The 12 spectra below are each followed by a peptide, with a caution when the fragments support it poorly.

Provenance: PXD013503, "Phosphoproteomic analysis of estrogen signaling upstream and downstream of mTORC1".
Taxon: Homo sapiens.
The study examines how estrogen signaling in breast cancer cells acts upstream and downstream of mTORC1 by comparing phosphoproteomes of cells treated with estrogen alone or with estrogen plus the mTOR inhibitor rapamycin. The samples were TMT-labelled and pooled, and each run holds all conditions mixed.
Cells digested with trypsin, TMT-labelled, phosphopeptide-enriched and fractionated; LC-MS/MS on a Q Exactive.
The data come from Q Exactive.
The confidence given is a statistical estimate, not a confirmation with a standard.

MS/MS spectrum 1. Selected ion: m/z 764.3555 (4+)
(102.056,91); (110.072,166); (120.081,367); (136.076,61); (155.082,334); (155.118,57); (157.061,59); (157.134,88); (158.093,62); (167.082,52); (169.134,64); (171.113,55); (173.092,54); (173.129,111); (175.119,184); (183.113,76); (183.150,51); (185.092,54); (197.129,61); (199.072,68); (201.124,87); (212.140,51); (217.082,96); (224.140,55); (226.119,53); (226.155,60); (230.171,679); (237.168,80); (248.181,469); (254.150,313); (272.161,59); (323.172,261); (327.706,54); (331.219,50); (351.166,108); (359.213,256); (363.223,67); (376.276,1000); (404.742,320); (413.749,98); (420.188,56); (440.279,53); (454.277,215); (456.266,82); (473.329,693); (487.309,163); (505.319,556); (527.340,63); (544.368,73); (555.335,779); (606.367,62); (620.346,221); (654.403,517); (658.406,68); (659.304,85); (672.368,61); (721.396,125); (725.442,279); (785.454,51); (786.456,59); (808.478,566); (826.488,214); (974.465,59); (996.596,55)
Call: no peptide assigned

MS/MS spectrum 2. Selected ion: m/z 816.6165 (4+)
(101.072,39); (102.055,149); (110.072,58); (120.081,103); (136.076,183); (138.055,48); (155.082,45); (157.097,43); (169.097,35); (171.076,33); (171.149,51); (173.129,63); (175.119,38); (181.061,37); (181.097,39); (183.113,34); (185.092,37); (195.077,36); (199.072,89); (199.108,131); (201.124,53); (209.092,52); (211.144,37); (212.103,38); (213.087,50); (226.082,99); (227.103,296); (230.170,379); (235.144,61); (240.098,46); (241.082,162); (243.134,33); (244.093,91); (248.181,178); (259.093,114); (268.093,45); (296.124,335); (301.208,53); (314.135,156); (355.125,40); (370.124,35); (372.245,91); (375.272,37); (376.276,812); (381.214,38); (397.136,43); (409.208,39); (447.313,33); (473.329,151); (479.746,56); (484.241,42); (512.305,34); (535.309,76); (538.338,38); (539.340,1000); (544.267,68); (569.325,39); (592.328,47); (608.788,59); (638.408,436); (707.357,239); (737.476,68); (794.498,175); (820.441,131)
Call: none found

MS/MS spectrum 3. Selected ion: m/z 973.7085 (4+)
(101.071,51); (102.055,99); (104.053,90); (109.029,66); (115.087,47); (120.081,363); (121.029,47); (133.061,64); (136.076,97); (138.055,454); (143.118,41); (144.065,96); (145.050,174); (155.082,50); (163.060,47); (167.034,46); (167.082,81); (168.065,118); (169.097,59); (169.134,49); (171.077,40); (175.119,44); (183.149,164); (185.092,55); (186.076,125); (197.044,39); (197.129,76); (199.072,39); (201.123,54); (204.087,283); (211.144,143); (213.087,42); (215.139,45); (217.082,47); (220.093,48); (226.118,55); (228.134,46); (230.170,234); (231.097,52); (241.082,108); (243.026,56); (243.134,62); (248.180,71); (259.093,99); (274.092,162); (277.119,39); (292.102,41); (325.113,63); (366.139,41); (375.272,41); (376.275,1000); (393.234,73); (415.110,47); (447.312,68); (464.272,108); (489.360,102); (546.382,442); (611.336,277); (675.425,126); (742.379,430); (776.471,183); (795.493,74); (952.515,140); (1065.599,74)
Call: unidentified

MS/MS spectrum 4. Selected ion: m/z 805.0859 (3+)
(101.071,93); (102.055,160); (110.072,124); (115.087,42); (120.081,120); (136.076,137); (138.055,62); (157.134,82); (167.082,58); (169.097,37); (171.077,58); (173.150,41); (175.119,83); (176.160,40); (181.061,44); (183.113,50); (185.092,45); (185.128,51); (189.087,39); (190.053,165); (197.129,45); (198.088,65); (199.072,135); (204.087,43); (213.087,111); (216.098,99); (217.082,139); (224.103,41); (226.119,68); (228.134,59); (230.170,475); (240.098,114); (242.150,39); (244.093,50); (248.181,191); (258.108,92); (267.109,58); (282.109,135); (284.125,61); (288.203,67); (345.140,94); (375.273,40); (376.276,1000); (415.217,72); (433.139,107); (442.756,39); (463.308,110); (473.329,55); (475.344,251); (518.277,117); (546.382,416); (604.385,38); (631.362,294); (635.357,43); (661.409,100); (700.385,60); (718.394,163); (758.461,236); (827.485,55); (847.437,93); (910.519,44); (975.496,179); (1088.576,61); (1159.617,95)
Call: no confident match

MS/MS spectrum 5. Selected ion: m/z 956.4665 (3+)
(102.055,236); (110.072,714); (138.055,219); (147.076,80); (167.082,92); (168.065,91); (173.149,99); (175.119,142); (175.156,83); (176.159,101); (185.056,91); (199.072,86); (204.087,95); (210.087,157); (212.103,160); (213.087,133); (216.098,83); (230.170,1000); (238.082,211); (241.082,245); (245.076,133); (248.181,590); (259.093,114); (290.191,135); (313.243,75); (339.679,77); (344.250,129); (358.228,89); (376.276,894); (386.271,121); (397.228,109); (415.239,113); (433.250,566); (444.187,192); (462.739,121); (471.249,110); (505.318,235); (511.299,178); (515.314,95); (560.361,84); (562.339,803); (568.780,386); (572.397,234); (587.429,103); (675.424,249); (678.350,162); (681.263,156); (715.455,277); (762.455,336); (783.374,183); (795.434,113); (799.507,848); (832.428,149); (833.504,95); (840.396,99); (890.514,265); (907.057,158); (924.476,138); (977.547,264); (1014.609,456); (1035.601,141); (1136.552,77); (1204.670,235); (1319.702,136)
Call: [TMT6plex]-REGPGS[Phospho]EPDSQVDGGLSGASLGEK[TMT6plex]
ID confidence: 0.99
Fragment assignments: 376.276 y1 +K[TMT6plex] | 505.318 y2 +E | 562.339 y3 +G | 675.424 y4 +L | 762.455 y5 +S | 890.514 y7 +GA | 977.547 y8 +S | 1204.670 y11 +GGL | 1319.702 y12 +D | 386.271 b1 +[TMT6plex]-R | 515.314 b2 +E | 795.434 b6-H3PO4 | 924.476 b7-H3PO4 | 462.739 b7-H3PO4++ | 1136.552 b9-H3PO4 | 568.780 b9-H3PO4++ | 783.374 b13-H3PO4++ | 840.396 b15-H3PO4++ | 212.103 int GPG | 216.098 int SGA | 102.055 immonium E | 230.170 whole tag

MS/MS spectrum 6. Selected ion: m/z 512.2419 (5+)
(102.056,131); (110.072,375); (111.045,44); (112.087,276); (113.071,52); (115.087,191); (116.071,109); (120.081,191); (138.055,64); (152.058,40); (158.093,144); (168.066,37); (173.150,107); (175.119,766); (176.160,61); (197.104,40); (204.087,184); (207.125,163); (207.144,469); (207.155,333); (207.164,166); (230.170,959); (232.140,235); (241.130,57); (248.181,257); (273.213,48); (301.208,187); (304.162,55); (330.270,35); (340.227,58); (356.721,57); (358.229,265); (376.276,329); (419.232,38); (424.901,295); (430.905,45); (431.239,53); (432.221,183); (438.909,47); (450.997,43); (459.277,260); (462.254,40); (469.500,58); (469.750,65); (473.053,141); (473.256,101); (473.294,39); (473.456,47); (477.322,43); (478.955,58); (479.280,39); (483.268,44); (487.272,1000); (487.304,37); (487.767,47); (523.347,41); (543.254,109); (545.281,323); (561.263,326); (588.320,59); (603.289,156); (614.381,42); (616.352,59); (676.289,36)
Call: [TMT6plex]-AGETRFT[Phospho]DT[Phospho]RK[TMT6plex]DEQER
ID confidence: 0.85
Other possibilities: [TMT6plex]-AGET[Phospho]RFTDT[Phospho]RK[TMT6plex]DEQER - 0.10
Fragment assignments, assuming the first: 175.119 y1 +R | 304.162 y2 +E | 432.221 y3 +Q | 561.263 y4 +E | 676.289 y5 +D | 301.208 b1 +[TMT6plex]-A | 358.229 b2 +G | 487.272 b3 +E | 588.320 b4 +T | 158.093 y1-NH3 | 543.254 y4-H2O | 487.767 b7-H3PO4++ | 545.281 b8-H3PO4++ | 273.213 a1 | 459.277 a3 | 102.056 immonium E | 112.087 immonium R-NH3 | 120.081 immonium F | 230.170 whole tag

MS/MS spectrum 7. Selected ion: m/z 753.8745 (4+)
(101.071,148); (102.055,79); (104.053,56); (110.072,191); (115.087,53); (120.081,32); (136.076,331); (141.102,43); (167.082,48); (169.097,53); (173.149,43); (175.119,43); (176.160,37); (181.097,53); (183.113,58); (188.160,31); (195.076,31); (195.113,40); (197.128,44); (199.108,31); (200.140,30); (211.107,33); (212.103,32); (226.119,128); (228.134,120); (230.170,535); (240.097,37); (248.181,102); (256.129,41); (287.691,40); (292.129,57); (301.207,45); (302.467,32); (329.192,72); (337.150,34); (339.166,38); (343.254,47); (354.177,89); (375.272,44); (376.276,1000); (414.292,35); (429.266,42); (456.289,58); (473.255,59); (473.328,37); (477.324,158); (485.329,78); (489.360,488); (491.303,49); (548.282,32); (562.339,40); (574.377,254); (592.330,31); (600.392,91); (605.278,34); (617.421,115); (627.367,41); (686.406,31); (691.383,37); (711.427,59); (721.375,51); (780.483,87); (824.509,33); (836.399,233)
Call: unknown

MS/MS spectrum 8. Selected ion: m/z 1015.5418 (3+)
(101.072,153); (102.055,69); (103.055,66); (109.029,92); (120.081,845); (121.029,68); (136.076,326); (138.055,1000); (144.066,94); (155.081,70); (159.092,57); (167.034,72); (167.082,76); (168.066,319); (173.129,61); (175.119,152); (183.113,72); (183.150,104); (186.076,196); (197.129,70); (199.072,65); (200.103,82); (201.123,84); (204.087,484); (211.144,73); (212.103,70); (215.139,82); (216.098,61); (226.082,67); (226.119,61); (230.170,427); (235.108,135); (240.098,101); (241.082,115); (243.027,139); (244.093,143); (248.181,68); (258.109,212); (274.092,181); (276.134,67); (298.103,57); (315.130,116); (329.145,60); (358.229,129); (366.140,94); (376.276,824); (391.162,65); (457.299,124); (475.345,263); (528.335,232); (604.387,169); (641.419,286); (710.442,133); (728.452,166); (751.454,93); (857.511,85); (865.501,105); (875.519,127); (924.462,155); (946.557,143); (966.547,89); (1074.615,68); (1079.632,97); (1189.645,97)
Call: [TMT6plex]-QVALSFAQDFQEAGGSVLTNFEVK[TMT6plex] at M+1
ID confidence: 0.98
Fragment assignments: 376.276 y1 +K[TMT6plex] | 475.345 y2 +V | 604.387 y3 +E | 751.454 y4 +F | 865.501 y5 +N | 966.547 y6 +T | 1079.632 y7 +L | 358.229 b1 +[TMT6plex]-Q | 457.299 b2 +V | 528.335 b3 +A | 641.419 b4 +L | 728.452 b5 +S | 875.519 b6 +F | 946.557 b7 +A | 1074.615 b8 +Q | 1189.645 b9 +D | 710.442 b5-H2O | 857.511 b6-H2O | 240.098 int EAG-H2O | 258.109 int EAG | 315.130 int AQD | 329.145 int QEA | 391.162 int QDF | 101.072 immonium Q | 102.055 immonium E | 120.081 immonium F | 230.170 whole tag

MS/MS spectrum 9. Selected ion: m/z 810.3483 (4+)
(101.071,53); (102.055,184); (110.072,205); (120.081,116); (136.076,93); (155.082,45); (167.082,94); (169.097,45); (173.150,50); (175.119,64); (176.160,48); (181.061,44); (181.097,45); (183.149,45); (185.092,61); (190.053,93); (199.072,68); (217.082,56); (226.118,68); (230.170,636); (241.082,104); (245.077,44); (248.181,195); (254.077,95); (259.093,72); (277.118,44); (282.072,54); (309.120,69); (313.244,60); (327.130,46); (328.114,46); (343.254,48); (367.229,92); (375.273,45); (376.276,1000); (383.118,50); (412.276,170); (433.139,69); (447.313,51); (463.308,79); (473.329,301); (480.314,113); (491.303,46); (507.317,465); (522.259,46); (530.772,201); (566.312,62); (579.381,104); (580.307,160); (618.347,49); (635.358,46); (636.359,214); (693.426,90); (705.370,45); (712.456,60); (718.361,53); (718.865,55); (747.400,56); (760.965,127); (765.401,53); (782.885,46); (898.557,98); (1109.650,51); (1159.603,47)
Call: no peptide assigned

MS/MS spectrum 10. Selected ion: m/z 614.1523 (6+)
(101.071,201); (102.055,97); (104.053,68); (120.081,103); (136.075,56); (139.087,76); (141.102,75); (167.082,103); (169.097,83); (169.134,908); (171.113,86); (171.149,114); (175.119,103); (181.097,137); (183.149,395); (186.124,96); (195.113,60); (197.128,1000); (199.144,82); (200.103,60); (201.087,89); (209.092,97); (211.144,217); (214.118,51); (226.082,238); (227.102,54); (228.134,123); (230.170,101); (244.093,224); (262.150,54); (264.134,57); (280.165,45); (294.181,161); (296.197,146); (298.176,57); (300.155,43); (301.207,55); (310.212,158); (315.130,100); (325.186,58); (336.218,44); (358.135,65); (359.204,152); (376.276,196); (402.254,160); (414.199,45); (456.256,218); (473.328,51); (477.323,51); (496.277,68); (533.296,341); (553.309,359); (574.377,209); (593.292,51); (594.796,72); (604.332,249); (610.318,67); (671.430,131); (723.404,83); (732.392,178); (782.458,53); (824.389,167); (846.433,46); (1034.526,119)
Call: no peptide assigned

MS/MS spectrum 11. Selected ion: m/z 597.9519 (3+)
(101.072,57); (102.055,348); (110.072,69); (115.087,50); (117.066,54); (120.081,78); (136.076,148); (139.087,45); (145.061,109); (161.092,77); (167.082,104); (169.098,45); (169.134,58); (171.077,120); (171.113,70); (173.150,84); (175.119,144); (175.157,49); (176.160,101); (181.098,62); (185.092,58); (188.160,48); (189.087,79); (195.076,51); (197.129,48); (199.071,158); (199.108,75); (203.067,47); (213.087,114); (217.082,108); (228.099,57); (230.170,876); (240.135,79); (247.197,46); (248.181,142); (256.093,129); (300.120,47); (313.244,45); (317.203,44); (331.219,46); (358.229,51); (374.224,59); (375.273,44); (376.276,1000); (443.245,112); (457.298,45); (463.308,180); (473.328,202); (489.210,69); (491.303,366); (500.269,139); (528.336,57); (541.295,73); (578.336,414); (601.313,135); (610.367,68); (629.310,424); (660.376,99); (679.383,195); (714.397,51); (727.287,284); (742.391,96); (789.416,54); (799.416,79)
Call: [TMT6plex]-SGS[Phospho]GEIGSETSDK[TMT6plex]
ID confidence: 0.98
Fragment assignments: 376.276 y1 +K[TMT6plex] | 491.303 y2 +D | 578.336 y3 +S | 679.383 y4 +T | 317.203 b1 +[TMT6plex]-S | 374.224 b2 +G | 727.287 b5 +S[Phospho]GE | 443.245 b3-H3PO4 | 500.269 b4-H3PO4 | 629.310 b5-H3PO4 | 742.391 b6-H3PO4 | 799.416 b7-H3PO4 | 102.055 immonium E | 230.170 whole tag

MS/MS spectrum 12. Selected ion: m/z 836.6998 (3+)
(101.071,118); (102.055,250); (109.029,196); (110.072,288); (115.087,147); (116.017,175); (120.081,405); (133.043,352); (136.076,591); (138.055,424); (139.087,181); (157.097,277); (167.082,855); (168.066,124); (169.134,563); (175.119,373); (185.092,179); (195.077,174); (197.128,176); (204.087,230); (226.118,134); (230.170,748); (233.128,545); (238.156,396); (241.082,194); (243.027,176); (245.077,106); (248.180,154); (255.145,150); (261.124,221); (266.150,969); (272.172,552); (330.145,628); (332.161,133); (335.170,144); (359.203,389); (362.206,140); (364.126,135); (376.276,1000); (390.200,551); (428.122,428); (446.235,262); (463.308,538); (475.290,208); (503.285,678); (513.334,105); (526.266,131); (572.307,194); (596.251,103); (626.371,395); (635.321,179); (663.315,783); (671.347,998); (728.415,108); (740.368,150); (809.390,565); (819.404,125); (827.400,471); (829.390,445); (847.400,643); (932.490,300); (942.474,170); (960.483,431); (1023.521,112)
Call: [TMT6plex]-C[Carbamidomethyl]IC[Carbamidomethyl]PSLPYS[Phospho]PVSS[Phospho]PQSSPR
ID confidence: 0.90
Fragment assignments: 175.119 y1 +R | 272.172 y2 +P | 359.203 y3 +S | 446.235 y4 +S | 671.347 y6 +PQ | 390.200 b1 +[TMT6plex]-C[Carbamidomethyl] | 503.285 b2 +I | 663.315 b3 +C[Carbamidomethyl] | 847.400 b5 +PS | 960.483 b6 +L | 255.145 y2-NH3 | 740.368 y7-H3PO4 | 827.400 y8-H3PO4 | 1023.521 y10-H3PO4 | 829.390 b5-H2O | 942.474 b6-H2O | 362.206 a1 | 475.290 a2 | 635.321 a3 | 819.404 a5 | 932.490 a6 | 364.126 int S[Phospho]PV | 428.122 int PYS[Phospho] | 101.071 immonium Q | 133.043 immonium C(cam) | 136.076 immonium Y | 230.170 whole tag